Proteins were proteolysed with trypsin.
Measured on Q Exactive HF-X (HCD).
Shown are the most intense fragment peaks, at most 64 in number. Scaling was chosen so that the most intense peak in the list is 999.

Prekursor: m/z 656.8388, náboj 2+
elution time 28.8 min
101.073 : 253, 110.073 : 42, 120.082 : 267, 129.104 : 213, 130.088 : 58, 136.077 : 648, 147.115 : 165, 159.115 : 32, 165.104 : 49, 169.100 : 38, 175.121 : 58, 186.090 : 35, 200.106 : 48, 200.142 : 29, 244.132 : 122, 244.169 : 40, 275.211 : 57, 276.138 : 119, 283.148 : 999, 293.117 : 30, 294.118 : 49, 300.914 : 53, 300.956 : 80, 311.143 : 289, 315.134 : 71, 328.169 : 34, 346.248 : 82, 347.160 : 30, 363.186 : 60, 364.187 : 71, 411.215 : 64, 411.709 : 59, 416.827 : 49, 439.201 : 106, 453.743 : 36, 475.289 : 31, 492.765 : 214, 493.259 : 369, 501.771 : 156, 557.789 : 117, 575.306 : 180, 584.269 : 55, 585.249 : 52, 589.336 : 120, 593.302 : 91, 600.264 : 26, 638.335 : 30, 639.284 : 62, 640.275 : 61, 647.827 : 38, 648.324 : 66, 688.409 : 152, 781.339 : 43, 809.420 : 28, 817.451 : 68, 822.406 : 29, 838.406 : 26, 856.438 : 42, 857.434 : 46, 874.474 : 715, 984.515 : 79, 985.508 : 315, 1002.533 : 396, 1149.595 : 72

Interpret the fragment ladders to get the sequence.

For the precursor at m/z 656.8388 in charge state 2+, the neutral mass is 1311.663 Da.

Beginning at water plus a proton (19.018), read the y ions from the C-terminus:
y1 147.115: +128.097 = K
y2 275.211: +128.096 = K
y3 346.248: +71.037 = A
y4 475.289: +129.041 = E
y5 589.336: +114.047 = N
y6 688.409: +99.073 = V
y7 817.451: +129.042 = E
y8 874.474: +57.023 = G
y9 1002.533: +128.059 = Q
y10 1149.595: +147.062 = F
Difference between MH+ and the last y ion: 163.08 = Y

b fragments, read from the N-terminus, starting with one proton (1.007):
b2 311.143: +310.136 = a mass that would fit F + Y
b3 439.201: +128.058 = Q

It matches YFQGEVNEAKK, which is 1311.646 Da by calculation.

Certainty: very high
Explained peaks:
101.07  immonium Q
120.08  immonium F
129.10  y1-H2O
130.09  y1-NH3
136.08  immonium Y
147.12  y1
186.09  int. QG
200.14  int. AK
275.21  y2
276.14  int. FQ
283.15  a2
311.14  b2
315.13  int. QGE
346.25  y3
439.20  b3
475.29  y4
492.77  y9-H2O^2
493.26  y9-NH3^2
501.77  y9^2
575.31  y10^2
589.34  y5
647.83  precursor-H2O^2
648.32  precursor-NH3^2
688.41  y6
817.45  y7
874.47  y8
984.52  y9-H2O
985.51  y9-NH3
1002.53  y9
1149.60  y10